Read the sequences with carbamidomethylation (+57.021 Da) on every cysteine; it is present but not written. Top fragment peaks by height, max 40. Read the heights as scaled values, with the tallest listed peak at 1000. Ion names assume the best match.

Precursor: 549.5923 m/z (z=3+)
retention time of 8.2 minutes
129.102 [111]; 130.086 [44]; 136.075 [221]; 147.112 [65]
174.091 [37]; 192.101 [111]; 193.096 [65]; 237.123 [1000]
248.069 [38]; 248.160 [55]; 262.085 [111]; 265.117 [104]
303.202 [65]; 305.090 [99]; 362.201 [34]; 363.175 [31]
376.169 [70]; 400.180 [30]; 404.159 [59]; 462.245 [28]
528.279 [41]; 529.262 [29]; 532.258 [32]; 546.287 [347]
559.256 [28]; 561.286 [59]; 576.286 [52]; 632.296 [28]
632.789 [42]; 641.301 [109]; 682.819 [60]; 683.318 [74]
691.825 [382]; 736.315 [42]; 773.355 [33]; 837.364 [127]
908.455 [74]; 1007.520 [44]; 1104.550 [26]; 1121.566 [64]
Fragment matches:
147.112  y1 +K
248.160  y2 +T
362.201  y3 +N
546.287  y5 +PS
908.455  y8 +D(-18.01)HK
1007.520  y9 +V
1121.566  y10 +N
561.286  y10++
641.301  y11++ +C
691.825  y12++ +T
773.355  y13++ +Y
265.117  b2 +TY
129.102  y1-H2O
130.086  y1-NH3
528.279  y5-H2O
529.262  y5-NH3
632.296  y11-H2O++
632.789  y11-NH3++
682.819  y12-H2O++
683.318  y12-NH3++
237.123  a2
262.085  internal-TC
363.175  internal-D(-18.01)HK
400.180  internal-PSNT
462.245  internal-VD(-18.01)HK
136.075  imm Y
Possible identities:
1. TYTCNVD(-18.01)HKPSNTK	0.85
Modifications: dehydration on D7
Monoisotopic mass: 1645.7519 Da
Bonds covered: 10 of 13
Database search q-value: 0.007

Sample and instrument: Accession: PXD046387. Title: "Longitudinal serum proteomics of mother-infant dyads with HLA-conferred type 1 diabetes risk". The sample was obtained from Homo sapiens. Sample details: material: cord blood serum; clinical group: HLA-conferred type 1 diabetes risk; time: birth. Digestion was done with trypsin. Setup: Q Exactive HF, HCD.